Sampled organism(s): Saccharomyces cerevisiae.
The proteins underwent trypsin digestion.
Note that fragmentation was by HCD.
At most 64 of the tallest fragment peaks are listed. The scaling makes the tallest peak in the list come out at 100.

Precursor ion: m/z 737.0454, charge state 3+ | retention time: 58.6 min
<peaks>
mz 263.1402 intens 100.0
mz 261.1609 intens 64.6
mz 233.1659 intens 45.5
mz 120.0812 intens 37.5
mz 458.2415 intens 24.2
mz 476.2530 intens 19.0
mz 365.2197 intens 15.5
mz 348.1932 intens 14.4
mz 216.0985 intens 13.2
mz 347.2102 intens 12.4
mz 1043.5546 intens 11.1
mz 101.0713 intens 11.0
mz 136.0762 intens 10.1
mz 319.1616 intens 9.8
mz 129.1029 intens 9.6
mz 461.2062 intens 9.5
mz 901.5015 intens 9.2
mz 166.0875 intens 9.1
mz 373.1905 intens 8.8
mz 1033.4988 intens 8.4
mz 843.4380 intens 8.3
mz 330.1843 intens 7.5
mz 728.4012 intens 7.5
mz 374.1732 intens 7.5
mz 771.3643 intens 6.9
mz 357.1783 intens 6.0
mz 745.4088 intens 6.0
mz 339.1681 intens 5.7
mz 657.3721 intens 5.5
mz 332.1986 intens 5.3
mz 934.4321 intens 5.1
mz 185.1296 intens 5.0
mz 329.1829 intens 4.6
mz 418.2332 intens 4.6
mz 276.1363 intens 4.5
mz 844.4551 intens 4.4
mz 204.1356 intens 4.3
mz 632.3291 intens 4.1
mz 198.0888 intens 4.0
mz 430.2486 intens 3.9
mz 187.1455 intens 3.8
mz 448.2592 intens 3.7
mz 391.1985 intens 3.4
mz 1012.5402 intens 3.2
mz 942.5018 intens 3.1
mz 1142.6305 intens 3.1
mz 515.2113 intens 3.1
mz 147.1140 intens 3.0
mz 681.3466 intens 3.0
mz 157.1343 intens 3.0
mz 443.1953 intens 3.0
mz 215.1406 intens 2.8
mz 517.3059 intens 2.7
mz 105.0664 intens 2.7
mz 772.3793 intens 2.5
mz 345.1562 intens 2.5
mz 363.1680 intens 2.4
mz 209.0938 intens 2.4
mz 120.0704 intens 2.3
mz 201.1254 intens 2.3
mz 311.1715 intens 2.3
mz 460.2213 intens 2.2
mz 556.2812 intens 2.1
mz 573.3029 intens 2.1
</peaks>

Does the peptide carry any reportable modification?
Yes. Present: deamidation on N18.

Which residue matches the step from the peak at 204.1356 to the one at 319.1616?
The distance between the peaks is 115.0260, which fits the residue mass of asparagine (N) with deamidation, 115.0269.

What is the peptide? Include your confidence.
KQPTSNDYVFQGVIDVVN[+0.9840]GK
Probability: 0.90

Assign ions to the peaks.
263.1402 → b5-NH3 2+
120.0812 → imm(F)
101.0713 → imm(Q)
136.0762 → imm(Y)
319.1616 → y3
129.1029 → y1-H2O
901.5015 → y9
1033.4988 → b9
771.3643 → b7
745.4088 → y7
934.4321 → b8
418.2332 → y4
204.1356 → y2
632.3291 → y6
1012.5402 → y10-NH3
515.2113 → int(PTSND)
147.1140 → y1
517.3059 → y5

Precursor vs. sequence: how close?
Calculated m/z: 737.0427; error: +3.7 ppm.